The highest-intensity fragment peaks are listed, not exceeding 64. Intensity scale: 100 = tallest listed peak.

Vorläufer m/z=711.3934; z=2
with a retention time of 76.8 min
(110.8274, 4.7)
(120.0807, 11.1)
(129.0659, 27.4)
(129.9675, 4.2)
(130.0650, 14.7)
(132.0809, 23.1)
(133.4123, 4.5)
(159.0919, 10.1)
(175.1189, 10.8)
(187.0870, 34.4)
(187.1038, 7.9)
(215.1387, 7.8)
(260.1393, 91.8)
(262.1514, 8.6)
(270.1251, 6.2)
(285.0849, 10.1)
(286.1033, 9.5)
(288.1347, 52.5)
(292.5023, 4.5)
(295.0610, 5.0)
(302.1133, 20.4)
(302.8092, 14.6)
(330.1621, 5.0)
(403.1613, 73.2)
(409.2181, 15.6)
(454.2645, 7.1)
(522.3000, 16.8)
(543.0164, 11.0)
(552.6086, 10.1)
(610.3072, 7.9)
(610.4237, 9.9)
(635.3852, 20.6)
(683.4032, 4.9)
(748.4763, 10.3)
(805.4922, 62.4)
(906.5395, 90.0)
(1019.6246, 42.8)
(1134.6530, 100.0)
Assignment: TWDLTGLLLFSR [99%]
Theoretical neutral mass: 1420.7715 Da
Precursor mass error: +0.6 ppm
Bonds covered: 10 of 11
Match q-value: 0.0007
Source protein: Contactin-associated protein 1 (Cntnap1, P97846)
Position in protein: 392-403
Order taken from the database: T1-W2
Identified fragments: 120.08 immonium F, 159.09 immonium W, 175.12 y1, 215.14 int. LT, 260.14 a2, 262.15 y2, 270.13 b2-H2O, 288.13 b2, 302.11 int. WD, 403.16 b3, 409.22 y3, 522.30 y4, 635.39 y5, 748.48 y6, 805.49 y7, 906.54 y8, 1019.62 y9, 1134.65 y10

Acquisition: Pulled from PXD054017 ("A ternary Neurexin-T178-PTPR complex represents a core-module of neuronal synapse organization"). Species in the dataset: Mus musculus and Rattus norvegicus. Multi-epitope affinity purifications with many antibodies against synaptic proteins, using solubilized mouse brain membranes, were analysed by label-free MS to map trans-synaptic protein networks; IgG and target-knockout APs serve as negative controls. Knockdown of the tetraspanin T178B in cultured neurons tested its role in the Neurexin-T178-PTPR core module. The enzyme used for digestion was trypsin.